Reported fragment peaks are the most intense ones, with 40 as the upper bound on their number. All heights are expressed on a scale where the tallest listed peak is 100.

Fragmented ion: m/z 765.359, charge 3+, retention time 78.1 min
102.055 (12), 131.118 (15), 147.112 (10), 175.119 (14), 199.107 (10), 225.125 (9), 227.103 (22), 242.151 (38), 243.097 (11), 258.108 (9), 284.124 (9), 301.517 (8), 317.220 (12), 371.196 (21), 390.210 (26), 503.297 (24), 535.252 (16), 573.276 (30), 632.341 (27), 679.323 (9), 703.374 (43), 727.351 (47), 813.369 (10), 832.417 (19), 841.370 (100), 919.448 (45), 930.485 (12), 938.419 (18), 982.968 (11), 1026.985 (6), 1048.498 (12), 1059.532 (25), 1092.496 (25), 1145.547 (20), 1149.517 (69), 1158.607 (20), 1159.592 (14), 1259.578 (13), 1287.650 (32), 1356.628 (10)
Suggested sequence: (ac)-AESPREEPPGGPESEAELSQR
ID confidence: very strong
Could also be: -
Molecular formula: C94H148N28O39; Matched intensity: 73%; Organism: Gallus gallus; Neutral mass: 2293.055 Da; Residues whose order the peaks leave open: A1-E2, P4-E7, S19-Q20
Ions assigned:
841.370: b7
1149.517: b11
727.351: y14^2+
919.448: y8
703.374: y6
573.276: y10^2+
632.341: y5
390.210: y3
1092.496: b10
503.297: y4
227.103: internal EP
1145.547: y10
832.417: y7
938.419: b8
535.252: internal PPGGPE
175.119: y1
1259.578: y12
1048.498: y9
102.055: imm E
243.097: b2
982.968: y18^2+
1356.628: y13
813.369: a7
199.107: internal EP-CO
284.124: internal GPE

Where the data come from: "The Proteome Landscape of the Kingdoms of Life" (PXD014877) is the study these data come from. The sample: organism: Gallus gallus; fraction: high-pH fraction 7. Digestion protease: trypsin. Acquisition: HCD on Q Exactive.